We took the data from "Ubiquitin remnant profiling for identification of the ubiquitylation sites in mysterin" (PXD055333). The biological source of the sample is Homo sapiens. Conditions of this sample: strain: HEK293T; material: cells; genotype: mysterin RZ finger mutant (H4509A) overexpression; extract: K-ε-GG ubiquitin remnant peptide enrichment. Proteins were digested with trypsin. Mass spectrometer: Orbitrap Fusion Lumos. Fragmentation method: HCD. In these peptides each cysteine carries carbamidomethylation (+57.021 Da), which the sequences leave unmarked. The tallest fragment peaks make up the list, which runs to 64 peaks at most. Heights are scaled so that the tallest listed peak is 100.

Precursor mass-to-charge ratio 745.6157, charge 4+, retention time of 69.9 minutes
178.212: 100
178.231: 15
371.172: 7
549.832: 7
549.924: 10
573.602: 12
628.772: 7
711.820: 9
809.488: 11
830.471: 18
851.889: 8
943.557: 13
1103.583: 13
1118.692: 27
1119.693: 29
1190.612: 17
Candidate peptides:
- QK(gg)AGTDPSHMPTGPQAASCLDLNLVTR (confidence 0.90)
Modified residues: a diglycine remnant of ubiquitin on K2 | Chemical formula: C123H203N39O43S2 | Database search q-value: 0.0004 | Source protein: Myb-binding protein 1A (MYBBP1A, Q9BQG0) | Residues: 950-976 | Precursor neutral mass: 2978.434 Da
Annotation:
830.471 → y_7
943.557 → y_8
1103.583 → y_9
1190.612 → y_10
711.820 → b_13++
549.924 → b_15+++
573.602 → b_16+++